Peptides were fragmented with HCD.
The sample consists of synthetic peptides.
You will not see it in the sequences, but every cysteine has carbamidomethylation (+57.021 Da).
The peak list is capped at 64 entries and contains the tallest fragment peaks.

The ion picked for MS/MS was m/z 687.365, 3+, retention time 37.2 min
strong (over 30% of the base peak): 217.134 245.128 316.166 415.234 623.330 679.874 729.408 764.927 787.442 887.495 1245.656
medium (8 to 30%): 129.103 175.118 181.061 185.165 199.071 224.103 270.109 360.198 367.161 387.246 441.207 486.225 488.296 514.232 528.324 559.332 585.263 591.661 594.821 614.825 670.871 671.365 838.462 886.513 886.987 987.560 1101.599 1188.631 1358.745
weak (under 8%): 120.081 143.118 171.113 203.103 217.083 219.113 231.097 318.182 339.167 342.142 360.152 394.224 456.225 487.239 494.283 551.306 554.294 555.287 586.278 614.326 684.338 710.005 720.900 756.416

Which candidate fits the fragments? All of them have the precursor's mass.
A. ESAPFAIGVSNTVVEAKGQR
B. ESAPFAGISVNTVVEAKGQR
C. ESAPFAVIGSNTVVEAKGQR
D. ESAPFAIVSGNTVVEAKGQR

ESAPFAVIGSNTVVEAKGQR, choice C. Match counts for b and y ions: 18 for A, 16 for B, 22 for C and 18 for D.

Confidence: confident, 99%
Fragment annotation: 175.12: y1, 360.20: y3, 488.30: y4, 559.33: y5, 787.44: y7, 394.22: y7 2+, 886.51: y8, 987.56: y9, 494.28: y9 2+, 1101.60: y10, 551.31: y10 2+, 1188.63: y11, 594.82: y11 2+, 1245.66: y12, 623.33: y12 2+, 1358.75: y13, 679.87: y13 2+, 729.41: y14 2+, 764.93: y15 2+, 838.46: y16 2+, 886.99: y17 2+, 591.66: y17 3+, 217.08: b2, 614.33: y12-H2O 2+, 614.83: y12-NH3 2+, 670.87: y13-H2O 2+, 671.37: y13-NH3 2+, 720.90: y14-NH3 2+, 756.42: y15-NH3 2+, 199.07: b2-H2O, 270.11: b3-H2O, 367.16: b4-H2O, 514.23: b5-H2O, 585.26: b6-H2O, 684.34: b7-H2O, 143.12: int(AV-CO), 171.11: int(AV), 217.13: int(PF-CO), 219.11: int(FA), 245.13: int(PF), 316.17: int(APF), 318.18: int(FAV), 360.15: int(GSNT), 415.23: int(PFAV), 120.08: imm(F), 887.50: y17 2+ iso1